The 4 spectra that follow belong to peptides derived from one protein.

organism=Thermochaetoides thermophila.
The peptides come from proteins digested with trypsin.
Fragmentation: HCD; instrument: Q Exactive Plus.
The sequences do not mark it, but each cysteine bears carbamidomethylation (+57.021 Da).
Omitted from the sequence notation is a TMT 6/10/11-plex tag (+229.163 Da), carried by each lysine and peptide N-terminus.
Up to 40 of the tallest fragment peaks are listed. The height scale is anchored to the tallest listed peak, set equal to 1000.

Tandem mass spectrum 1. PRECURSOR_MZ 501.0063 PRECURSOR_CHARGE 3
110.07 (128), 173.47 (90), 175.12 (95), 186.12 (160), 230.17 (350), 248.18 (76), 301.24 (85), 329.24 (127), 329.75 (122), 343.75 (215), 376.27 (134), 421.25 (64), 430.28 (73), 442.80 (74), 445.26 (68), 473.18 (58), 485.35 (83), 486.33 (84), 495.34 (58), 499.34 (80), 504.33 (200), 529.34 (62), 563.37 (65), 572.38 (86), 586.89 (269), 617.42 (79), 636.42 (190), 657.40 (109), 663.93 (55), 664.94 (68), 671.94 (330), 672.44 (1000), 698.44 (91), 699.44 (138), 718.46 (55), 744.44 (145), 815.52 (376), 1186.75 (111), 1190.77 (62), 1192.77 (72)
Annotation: 376.27 y1 +K; 504.33 y2 +Q; 617.42 y3 +I; 718.46 y4 +T; 815.52 y5 +P; 586.89 y6 2+ +K; 329.24 b1 +V; 343.75 b2 2+ +K; 442.80 b4 2+ +PT; 499.34 b5 2+ +I; 563.37 b6 2+ +Q; 301.24 a1; 230.17 whole tag
Assignment: VKPTIQK
Reliability: near certain
Also possible: nothing close

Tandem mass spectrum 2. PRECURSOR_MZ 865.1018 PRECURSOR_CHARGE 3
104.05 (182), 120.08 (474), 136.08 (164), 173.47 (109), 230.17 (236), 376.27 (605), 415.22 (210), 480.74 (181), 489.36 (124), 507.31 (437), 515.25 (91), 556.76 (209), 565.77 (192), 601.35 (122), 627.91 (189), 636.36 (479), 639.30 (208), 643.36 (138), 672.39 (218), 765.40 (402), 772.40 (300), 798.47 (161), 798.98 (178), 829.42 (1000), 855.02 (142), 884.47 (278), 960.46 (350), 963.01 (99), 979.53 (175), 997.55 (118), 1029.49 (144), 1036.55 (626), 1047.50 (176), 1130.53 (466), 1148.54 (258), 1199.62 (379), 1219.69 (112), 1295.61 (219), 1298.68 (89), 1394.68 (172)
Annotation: 376.27 y1 +K; 507.31 y2 +M; 636.36 y3 +E; 765.40 y4 +E; 979.53 y6 +IT; 1036.55 y7 +G; 1199.62 y8 +Y; 1298.68 y9 +V; 643.36 b4; 772.40 b5 +E; 829.42 b6 +G; 960.46 b7 +M; 1047.50 b8 +S; 1148.54 b9 +T; 1295.61 b10 +F; 1394.68 b11 +V; 1029.49 b8-H2O; 1130.53 b9-H2O; 104.05 imm M; 120.08 imm F; 136.08 imm Y; 230.17 whole tag
Assignment: AVNEEGMSTFVYGITEEMK
Reliability: near certain
Also possible: nothing close

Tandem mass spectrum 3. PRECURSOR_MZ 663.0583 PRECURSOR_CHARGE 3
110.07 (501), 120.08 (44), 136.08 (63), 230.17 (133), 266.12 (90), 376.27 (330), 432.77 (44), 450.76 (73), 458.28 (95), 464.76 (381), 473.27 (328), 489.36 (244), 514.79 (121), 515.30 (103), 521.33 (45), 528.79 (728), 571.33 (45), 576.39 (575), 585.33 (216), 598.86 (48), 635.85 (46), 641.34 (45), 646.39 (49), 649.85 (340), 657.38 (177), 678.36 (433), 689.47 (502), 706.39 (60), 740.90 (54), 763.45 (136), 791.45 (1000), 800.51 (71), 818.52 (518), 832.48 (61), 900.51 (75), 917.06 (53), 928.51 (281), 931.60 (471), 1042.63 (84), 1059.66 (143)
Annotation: 376.27 y1 +K; 489.36 y2 +L; 576.39 y3 +S; 689.47 y4 +L; 818.52 y5 +E; 931.60 y6 +L; 1059.66 y7 +Q; 598.86 y8 2+ +H; 458.28 b2 +ID; 515.30 b3 +G; 678.36 b4 +Y; 791.45 b5 +L; 928.51 b6 +H; 464.76 b6 2+; 528.79 b7 2+ +Q; 585.33 b8 2+ +L; 649.85 b9 2+ +E; 706.39 b10 2+ +L; 800.51 y5-H2O; 1042.63 y7-NH3; 521.33 y7-H2O 2+; 641.34 b9-NH3 2+; 740.90 b11-H2O 2+; 763.45 a5; 900.51 a6; 657.38 precursor-NH3 3+; 266.12 int HQ; 110.07 imm H; 136.08 imm Y; 230.17 whole tag
Assignment: IDGYLHQLELSLK
Reliability: near certain
Also possible: nothing close

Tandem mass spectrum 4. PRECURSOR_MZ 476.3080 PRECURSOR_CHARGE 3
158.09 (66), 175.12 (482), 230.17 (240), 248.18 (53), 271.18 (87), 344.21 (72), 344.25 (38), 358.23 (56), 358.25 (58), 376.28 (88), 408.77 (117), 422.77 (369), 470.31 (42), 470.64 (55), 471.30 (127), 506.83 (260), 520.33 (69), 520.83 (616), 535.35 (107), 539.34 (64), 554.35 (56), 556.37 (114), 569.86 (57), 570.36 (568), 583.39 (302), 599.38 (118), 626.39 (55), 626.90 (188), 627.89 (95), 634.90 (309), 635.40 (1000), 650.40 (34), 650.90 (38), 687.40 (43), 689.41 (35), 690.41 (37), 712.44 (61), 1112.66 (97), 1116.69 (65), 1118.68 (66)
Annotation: 175.12 y1 +R; 583.39 y5; 712.44 y6 +E; 535.35 y7 2+ +K; 358.23 b1 +Q; 358.25 b2 2+ +K; 422.77 b3 2+ +E; 471.30 b4 2+ +P; 520.83 b5 2+ +V; 570.36 b6 2+ +V; 626.90 b7 2+ +L; 158.09 y1-NH3; 271.18 y2-NH3; 470.31 precursor-H2O 3+; 470.64 precursor-NH3 3+; 230.17 whole tag
Assignment: QKEPVVLR
Reliability: near certain
Also possible: nothing close

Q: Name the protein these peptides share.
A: Presequence protease, mitochondrial (CTHT_0066280, G0SGG8, Chaetomium thermophilum).

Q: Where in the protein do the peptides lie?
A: VKPTIQK (389-395), IDGYLHQLELSLK (410-422), QKEPVVLR (559-566), AVNEEGMSTFVYGITEEMK (933-951).

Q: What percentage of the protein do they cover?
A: Coverage by residue: 47 of 1011 (5%).